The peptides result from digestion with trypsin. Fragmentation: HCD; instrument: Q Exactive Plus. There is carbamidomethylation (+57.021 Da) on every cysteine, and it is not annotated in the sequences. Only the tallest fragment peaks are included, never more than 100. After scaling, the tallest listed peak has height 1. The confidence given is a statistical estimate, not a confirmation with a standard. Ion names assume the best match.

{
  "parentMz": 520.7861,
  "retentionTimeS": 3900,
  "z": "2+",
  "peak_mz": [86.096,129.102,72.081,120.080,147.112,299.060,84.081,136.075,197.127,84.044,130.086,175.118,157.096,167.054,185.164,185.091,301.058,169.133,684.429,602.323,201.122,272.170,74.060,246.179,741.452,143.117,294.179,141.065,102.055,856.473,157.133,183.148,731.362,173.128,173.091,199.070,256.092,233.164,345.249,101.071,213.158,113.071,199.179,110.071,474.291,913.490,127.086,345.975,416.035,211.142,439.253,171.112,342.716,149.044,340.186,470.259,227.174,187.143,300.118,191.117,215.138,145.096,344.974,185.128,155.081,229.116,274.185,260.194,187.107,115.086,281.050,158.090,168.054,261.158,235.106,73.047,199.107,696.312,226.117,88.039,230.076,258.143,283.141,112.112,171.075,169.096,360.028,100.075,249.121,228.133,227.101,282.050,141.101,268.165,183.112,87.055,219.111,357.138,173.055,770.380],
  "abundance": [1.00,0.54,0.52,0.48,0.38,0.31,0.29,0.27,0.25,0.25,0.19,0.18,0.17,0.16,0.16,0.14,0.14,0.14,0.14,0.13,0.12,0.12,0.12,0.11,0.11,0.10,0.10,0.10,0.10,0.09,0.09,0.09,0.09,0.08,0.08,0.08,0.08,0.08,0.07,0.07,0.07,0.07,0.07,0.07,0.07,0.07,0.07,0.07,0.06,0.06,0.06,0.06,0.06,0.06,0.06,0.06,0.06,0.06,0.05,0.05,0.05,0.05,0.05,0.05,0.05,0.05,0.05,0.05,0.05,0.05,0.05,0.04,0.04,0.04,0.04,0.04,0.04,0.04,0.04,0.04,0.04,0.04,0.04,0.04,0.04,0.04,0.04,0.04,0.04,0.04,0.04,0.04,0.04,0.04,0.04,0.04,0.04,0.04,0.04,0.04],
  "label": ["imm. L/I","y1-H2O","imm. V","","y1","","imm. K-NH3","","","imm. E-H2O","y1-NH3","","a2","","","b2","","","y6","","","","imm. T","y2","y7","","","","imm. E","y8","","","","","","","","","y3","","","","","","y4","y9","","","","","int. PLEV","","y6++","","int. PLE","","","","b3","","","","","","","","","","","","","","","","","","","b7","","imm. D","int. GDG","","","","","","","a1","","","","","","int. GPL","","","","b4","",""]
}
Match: (+26)-TGDGPLEVVK
Estimated confidence: moderate
Other possibilities: n/a